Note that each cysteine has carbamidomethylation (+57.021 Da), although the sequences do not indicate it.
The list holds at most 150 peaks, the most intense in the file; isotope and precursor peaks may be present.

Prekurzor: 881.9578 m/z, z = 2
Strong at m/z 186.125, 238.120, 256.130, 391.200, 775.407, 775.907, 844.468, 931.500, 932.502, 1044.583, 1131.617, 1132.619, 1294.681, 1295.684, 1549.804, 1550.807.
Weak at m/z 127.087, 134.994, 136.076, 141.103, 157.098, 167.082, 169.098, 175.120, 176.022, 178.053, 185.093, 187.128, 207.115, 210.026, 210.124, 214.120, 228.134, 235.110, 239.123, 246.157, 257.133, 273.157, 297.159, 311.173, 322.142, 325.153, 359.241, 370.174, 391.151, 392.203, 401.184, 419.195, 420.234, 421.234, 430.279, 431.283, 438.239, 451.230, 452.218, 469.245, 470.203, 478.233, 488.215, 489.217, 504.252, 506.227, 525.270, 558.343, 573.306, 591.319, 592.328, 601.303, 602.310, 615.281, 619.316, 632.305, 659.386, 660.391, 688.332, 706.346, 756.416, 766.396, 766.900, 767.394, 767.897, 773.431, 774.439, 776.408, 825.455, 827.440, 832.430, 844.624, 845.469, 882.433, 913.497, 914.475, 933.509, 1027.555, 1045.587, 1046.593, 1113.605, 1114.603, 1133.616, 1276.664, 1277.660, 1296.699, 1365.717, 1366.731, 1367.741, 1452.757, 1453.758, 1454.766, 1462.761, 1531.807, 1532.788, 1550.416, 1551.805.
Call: NVPSAYSLSANTQALAR
Reliability: 0.99
PTMs: none
Molecular formula: C75H123N23O26
Theoretical neutral mass: 1761.9010 Da
Mass error: +0.0 ppm
Matched intensity: 89%
Cleavages seen: 15 of 16
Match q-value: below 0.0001
Precursor neutral mass: 1761.901 Da
Residues the ladder does not order: N1-V2
Assignments:
imm Y 136.076
internal PS-CO 157.098
internal PS-H2O 167.082
y1 175.120
internal PS 185.093
a2 186.125
a2 iso1 187.128
internal AY-CO 207.115
b2 214.120
internal AY 235.110
internal PSA-H2O 238.120
internal PSA-H2O iso1 239.123
y2 246.157
internal PSA 256.130
internal PSA iso1 257.133
b3 311.173
internal SAY 322.142
y3 359.241
internal PSAY 419.195
y4 430.279
y4 iso1 431.283
b5-H2O 451.230
b5-NH3 452.218
b5 469.245
internal PSAYS 506.227
y5 558.343
b6-NH3 615.281
internal PSAYSL 619.316
b6 632.305
y6 659.386
y6 iso1 660.391
y15-H2O²⁺ 766.396
y15-NH3²⁺ 766.900
y7 773.431
y7 iso1 774.439
y15²⁺ 775.407
y15²⁺ iso1 775.907
y15²⁺ iso2 776.408
y8-NH3 827.440
b8 832.430
y8 844.468
y8 iso1 845.469
y9-H2O 913.497
y9-NH3 914.475
y9 931.500
y9 iso1 932.502
y9 iso2 933.509
y10-NH3 1027.555
y10 1044.583
y10 iso1 1045.587
y10 iso2 1046.593
y11-H2O 1113.605
y11-H2O iso1 1114.603
y11 1131.617
y11 iso1 1132.619
y11 iso2 1133.616
y12-H2O 1276.664
y12-H2O iso1 1277.660
y12 1294.681
y12 iso1 1295.684
y13 1365.717
y13 iso1 1366.731
y13 iso2 1367.741
y14 1452.757
y14 iso1 1453.758
y14 iso2 1454.766
y15-H2O 1531.807
y15-NH3 1532.788
y15 1549.804
y15 iso1 1550.807
y15 iso2 1551.805

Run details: The peptides result from digestion with trypsin. Source instrument: Q Exactive.